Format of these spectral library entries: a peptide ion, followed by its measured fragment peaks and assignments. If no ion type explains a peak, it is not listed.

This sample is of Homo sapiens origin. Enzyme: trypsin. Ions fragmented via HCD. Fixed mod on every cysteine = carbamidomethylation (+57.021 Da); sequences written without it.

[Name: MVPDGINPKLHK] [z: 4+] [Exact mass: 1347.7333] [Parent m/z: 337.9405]
# m/z|Intensität|Zuordnung
110.072|0.13|H immonium
129.102|0.43|y1-H2O
130.086|0.16|y1-NH3
147.113|0.26|y1
203.121|1.00|a2
231.116|0.21|b2
266.161|0.15|y2-H2O
270.108|0.20|int PDG
284.173|0.12|y2
286.140|0.05|int DGI
311.705|0.18|y5²⁺
360.213|0.12|y6-NH3²⁺
368.727|0.10|y6²⁺
373.549|0.11|y10³⁺
379.245|0.10|y3-H2O
383.192|0.04|int PDGI
397.256|0.13|y3
453.284|0.05|int INPK
453.779|0.05|y8²⁺
472.222|0.03|a5
476.298|0.10|int PKLH
497.236|0.04|int PDGIN
500.216|0.04|b5
502.288|0.09|y9-H2O²⁺
507.338|0.05|y4-H2O
511.298|0.10|y9²⁺
525.354|0.06|y4
550.811|0.03|y10-H2O²⁺
622.405|0.30|y5
719.427|0.05|y6-NH3
736.444|0.09|y6
END
Probability correct: 99%

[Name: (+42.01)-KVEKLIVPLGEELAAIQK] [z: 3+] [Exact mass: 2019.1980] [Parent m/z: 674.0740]
# m/z|Intensität|Zuordnung
129.102|0.10|y1-H2O
130.086|0.05|y1-NH3
147.113|0.08|y1
256.166|0.07|int LAA
257.161|0.09|y2-H2O
258.144|0.14|y2-NH3
268.166|0.19|int PLG
275.172|0.14|y2
282.145|0.04|int LGE-H2O
300.156|0.06|int LGE
313.187|0.05|int AIQ
316.115|0.08|int GEE
320.705|0.06|b5²⁺
326.244|0.20|int LIV
377.247|0.11|b6²⁺
385.209|0.05|int ELAA
388.256|0.17|y3
397.208|0.39|int PLGE
399.222|0.06|b3
426.781|0.04|b7²⁺
429.196|0.04|int LGEE
459.293|0.25|y4
475.308|0.05|b8²⁺
526.250|0.34|int PLGEE
527.320|0.19|b4
530.331|0.32|y5
584.833|0.64|y11²⁺
634.365|0.07|y12²⁺
639.335|0.34|int PLGEEL
640.408|0.58|b5
643.415|0.23|y6
725.497|0.10|a6
753.492|0.77|b6
772.459|0.22|y7
824.566|0.09|a7
852.559|1.00|b7
901.500|0.12|y8
940.509|0.04|y9-H2O
958.522|0.73|y9
1062.700|0.05|b9
1071.606|0.19|y10
1168.660|0.50|y11
END
Probability correct: 90%

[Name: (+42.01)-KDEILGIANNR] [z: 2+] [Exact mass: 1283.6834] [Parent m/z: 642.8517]
# m/z|Intensität|Zuordnung
112.088|0.02|R-NH3 immonium
143.118|0.13|a1
158.093|0.02|y1-NH3
171.114|0.02|b1
175.120|0.08|y1
215.140|0.02|int EI-CO
243.136|0.02|int EI
245.078|0.06|int DE
268.130|0.12|b2-H2O
269.111|0.01|b2-NH3
272.136|0.03|y2-NH3
284.198|0.04|int ILG
286.141|0.50|b2
289.163|0.05|y2
358.161|0.08|int DEI
386.179|0.04|y3-NH3
387.188|0.04|a3
397.175|0.07|b3-H2O
403.205|0.08|y3
415.184|0.74|b3
457.216|0.04|y4-NH3
471.248|0.02|int DEIL
474.243|0.40|y4
500.273|0.15|a4
510.260|0.04|b4-H2O
528.268|0.17|b4
587.329|0.13|y5
627.323|0.06|y6-NH3
698.372|0.02|b6
740.413|0.05|y7-NH3
757.434|1.00|y7
870.519|0.32|y8
981.551|0.05|y9-H2O
999.561|0.31|y9
1114.591|0.16|y10
END
Probability correct: 99%

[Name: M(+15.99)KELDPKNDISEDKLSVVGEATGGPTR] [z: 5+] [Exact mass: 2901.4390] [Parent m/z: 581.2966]
# m/z|Intensität|Zuordnung
159.076|0.07|int TG
171.149|0.06|int VV-CO
175.119|0.09|y1
187.071|0.11|int GE
187.113|0.10|y3²⁺
199.144|0.08|int VV
201.123|0.03|int IS
226.154|0.07|int PK
276.138|0.11|b2
294.658|0.12|y6²⁺
321.172|0.08|y7-H2O²⁺
373.219|0.19|y3
385.209|0.05|int VVGE
405.180|0.09|b3
414.204|0.07|y9-H2O²⁺
430.241|0.29|y4
455.224|0.06|int DPKN
463.735|0.07|y10-H2O²⁺
470.233|0.03|y5-NH3
487.262|1.00|y5
544.261|0.06|b9²⁺
544.760|0.07|b9²⁺ iso1
568.312|0.05|int PKNDI
569.291|0.10|b5-CH4SO
588.310|0.45|y6
600.800|0.07|b10²⁺
601.301|0.07|b10²⁺ iso1
633.291|0.91|b5
641.338|0.14|y7-H2O
642.321|0.03|y7-NH3
644.319|0.05|b11²⁺
653.658|0.03|b17³⁺
659.347|0.15|y7
748.704|0.03|b20³⁺
749.039|0.06|b20³⁺ iso1
766.357|0.06|b13²⁺
827.397|0.15|y9-H2O
842.934|0.05|y17-H2O²⁺
858.447|0.03|b7
926.465|0.05|y10-H2O
END
Probability correct: 98%